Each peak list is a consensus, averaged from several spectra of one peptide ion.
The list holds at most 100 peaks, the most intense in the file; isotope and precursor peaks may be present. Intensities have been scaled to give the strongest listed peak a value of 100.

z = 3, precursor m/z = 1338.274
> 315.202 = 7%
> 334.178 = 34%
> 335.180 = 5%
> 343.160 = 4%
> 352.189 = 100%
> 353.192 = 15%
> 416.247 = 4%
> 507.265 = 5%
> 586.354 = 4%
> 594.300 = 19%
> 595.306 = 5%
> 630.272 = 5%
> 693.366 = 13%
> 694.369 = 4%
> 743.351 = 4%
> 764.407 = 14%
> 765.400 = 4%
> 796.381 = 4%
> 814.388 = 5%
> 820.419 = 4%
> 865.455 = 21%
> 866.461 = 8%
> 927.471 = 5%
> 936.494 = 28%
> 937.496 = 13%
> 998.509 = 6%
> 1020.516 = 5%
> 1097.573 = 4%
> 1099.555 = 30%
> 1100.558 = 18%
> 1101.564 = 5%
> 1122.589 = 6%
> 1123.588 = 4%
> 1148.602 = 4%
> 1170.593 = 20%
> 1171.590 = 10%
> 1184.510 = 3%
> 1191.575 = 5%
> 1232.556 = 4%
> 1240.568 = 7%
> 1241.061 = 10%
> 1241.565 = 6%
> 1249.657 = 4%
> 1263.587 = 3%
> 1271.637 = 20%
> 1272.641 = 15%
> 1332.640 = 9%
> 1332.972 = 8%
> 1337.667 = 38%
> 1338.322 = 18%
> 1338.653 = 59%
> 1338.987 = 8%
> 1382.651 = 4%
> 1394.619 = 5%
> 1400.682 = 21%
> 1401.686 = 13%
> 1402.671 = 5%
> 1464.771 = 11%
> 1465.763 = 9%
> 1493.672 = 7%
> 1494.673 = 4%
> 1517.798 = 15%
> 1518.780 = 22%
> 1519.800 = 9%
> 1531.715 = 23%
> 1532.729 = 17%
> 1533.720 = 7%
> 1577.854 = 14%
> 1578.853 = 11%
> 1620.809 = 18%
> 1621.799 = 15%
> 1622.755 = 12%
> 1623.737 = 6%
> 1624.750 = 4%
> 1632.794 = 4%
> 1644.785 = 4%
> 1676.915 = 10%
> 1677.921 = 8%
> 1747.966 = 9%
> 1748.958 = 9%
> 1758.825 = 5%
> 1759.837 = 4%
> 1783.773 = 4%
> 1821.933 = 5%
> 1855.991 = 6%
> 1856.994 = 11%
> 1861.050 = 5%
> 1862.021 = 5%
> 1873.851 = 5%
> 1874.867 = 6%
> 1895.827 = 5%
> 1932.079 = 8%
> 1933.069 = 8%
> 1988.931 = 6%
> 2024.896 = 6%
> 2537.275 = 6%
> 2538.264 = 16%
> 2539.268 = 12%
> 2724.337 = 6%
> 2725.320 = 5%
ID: LDDTSSEFN(deam)TQRVEC(cam)LELDN(deam)LMETAYATAVSANFR [0.90]
Formula: C169H262N44O65S2
Monoisotopic mass: 4011.7990 Da
Matched intensity: 34%
Bonds covered: 15 of 34
Ions assigned: 507.265: y4, 594.300: y5, 693.366: y6, 764.407: y7, 865.455: y8, 936.494: y9, 1099.555: y10, 1170.593: y11, 1271.637: y12, 1400.682: y13, 1531.715: y14, 1644.785: y15, 1874.867: y17, 1623.737: b14, 1783.773: b15, 1382.651: y13-18, 814.388: y15-17^2+, 1232.556: b21-18^2+, 595.306: y5 isotope, 694.369: y6 isotope, 765.400: y7 isotope, 866.461: y8 isotope, 937.496: y9 isotope, 1100.558: y10 isotope, 1101.564: y10 2nd isotope, 1171.590: y11 isotope, 1272.641: y12 isotope, 1401.686: y13 isotope, 1402.671: y13 2nd isotope, 1532.729: y14 isotope, 1533.720: y14 2nd isotope, 1624.750: b14 isotope

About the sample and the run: Species of origin: Escherichia coli. Which fragmentation method? HCD.